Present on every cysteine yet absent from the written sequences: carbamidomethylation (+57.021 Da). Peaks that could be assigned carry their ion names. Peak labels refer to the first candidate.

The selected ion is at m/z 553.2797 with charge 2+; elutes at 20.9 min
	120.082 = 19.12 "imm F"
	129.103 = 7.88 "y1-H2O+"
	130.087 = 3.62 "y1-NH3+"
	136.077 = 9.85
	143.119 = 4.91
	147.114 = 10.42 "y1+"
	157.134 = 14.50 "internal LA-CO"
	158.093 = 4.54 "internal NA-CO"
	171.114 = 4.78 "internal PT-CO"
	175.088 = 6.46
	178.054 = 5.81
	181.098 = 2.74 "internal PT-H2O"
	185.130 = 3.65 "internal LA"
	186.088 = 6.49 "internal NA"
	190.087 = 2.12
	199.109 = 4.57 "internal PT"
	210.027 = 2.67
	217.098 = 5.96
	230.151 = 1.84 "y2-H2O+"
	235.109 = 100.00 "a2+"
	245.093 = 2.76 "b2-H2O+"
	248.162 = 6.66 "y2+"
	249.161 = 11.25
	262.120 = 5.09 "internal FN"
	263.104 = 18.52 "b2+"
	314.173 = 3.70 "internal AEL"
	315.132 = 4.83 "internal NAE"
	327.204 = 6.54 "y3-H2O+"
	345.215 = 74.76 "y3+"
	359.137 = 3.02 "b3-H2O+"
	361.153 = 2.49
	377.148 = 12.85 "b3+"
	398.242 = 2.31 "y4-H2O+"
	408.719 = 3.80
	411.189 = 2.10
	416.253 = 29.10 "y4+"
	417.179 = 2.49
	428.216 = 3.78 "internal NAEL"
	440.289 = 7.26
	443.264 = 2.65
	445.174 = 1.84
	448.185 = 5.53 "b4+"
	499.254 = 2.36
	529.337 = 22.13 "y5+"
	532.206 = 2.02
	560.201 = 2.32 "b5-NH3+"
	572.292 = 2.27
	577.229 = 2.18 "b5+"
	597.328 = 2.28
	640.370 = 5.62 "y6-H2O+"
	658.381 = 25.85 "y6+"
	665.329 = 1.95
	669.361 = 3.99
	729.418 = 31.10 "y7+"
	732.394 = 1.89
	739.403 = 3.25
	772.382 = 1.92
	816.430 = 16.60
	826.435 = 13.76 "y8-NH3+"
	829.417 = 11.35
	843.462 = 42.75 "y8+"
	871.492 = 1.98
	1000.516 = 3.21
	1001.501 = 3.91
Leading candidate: DFNAELAPTK [99%]
Molecular formula: C49H76N12O17
Theoretical neutral mass: 1104.5451 Da
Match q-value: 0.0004
Measured neutral mass: 1104.545 Da

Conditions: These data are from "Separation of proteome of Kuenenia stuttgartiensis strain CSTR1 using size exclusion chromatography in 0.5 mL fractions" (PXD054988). The sample was sourced from Candidatus Kuenenia stuttgartensis. Sample conditions: run type: fraction series; strain: CSTR1; material: cell extract; extract: size exclusion fraction F4 (0.5 mL); fraction: F4. The protease here was trypsin. Peptides were fragmented with HCD and the spectra were recorded on Orbitrap Fusion.